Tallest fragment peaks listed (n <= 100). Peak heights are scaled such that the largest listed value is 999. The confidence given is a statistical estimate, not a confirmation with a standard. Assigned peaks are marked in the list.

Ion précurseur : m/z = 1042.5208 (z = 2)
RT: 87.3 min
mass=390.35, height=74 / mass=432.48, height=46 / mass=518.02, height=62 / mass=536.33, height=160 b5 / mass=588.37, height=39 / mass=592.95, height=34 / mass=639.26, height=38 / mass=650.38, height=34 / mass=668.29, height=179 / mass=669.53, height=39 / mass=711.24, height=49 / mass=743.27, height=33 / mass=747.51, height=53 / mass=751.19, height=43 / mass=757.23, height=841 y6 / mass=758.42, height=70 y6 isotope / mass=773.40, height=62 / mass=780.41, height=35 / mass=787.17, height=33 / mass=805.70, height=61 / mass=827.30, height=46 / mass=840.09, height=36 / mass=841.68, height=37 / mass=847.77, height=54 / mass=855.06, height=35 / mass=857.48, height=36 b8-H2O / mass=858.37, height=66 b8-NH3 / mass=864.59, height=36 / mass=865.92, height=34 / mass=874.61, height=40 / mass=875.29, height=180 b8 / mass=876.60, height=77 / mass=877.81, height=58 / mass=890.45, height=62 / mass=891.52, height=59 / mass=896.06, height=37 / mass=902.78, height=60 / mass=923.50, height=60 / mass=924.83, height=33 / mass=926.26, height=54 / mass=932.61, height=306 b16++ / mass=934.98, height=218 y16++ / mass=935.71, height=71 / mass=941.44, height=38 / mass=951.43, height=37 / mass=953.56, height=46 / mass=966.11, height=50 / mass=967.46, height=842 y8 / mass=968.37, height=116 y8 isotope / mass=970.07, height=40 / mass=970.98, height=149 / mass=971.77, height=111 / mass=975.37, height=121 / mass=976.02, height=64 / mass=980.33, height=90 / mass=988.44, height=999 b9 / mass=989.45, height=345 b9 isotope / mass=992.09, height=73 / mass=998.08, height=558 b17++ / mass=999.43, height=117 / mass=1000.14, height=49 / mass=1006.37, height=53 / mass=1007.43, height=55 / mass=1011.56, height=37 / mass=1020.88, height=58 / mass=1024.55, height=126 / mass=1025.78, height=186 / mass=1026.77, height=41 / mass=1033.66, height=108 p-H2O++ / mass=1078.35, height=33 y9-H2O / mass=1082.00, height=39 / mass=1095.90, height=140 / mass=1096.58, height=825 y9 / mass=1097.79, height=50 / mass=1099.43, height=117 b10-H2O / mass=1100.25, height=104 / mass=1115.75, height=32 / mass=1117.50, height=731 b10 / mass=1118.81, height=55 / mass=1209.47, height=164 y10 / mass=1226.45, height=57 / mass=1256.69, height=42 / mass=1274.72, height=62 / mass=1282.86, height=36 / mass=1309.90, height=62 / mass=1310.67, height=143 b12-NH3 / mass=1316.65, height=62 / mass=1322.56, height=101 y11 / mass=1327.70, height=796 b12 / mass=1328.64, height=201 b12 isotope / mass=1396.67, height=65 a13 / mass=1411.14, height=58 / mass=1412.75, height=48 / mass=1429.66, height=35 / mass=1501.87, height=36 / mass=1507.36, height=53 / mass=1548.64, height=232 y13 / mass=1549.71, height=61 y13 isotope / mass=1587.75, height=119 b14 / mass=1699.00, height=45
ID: TNGK[Label:13C(6)]EPELLEPIPYEFMA (99%)
Calculated monoisotopic mass: 2083.0279 Da
Intensity explained: 66%
Bond coverage: 10 of 17
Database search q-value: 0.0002
Protein match: Large ribosomal subunit protein eL21 (Rpl21, O09167)
Taxon: Mus musculus
Neutral mass: 2083.027 Da
Order not fixed by the main ion series: T1-N2, G3-E5, P6-E7, P11-I12, P13-Y14, E15-F16

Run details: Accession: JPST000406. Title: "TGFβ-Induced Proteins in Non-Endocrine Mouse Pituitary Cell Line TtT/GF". The origin of the sample is Mus musculus. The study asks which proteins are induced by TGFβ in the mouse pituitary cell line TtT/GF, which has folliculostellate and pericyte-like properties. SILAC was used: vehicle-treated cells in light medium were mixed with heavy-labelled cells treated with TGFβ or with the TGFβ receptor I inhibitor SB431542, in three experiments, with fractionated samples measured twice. Experimental condition: strain: TtT/GF; material: cultured cells; silac mix: vehicle (light) and SB431542 TGFβ receptor I inhibitor (heavy); fraction: fraction 2. Protease: trypsin. For these measurements the instrument was LTQ Orbitrap. MS2 resolution: low (0.5 m/z tolerance).